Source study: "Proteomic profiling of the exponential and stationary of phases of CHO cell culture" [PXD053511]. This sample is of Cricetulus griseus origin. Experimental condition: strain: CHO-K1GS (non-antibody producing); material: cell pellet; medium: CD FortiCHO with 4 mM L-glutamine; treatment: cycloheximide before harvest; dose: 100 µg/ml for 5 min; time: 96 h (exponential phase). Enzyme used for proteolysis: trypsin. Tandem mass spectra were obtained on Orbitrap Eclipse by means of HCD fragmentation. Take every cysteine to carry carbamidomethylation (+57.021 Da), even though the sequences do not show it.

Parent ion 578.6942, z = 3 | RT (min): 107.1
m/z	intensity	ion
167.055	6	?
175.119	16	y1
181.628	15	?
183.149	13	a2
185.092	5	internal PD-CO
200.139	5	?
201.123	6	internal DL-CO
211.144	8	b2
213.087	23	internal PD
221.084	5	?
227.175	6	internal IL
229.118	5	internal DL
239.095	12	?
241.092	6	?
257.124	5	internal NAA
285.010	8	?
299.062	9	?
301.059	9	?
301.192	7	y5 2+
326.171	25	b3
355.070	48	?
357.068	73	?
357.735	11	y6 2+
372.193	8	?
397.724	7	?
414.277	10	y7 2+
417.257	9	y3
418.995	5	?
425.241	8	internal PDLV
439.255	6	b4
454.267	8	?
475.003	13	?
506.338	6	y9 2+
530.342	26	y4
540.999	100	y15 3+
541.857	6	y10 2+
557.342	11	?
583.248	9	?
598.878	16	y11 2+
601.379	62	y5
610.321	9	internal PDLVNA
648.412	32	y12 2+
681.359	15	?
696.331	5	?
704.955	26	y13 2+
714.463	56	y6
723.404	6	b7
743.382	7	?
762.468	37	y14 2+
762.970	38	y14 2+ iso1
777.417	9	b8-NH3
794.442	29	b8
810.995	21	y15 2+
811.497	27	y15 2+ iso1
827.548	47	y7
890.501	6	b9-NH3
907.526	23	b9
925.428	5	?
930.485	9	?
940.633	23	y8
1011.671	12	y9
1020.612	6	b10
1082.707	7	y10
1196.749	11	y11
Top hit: LPDLVNAAILLALNKR, 0.99
Modifications: none
Chemical formula: C79H140N22O21
Calculated monoisotopic mass: 1733.0563 Da
Precursor error: +2.6 ppm
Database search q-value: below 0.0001
Order taken from the database: N14-K15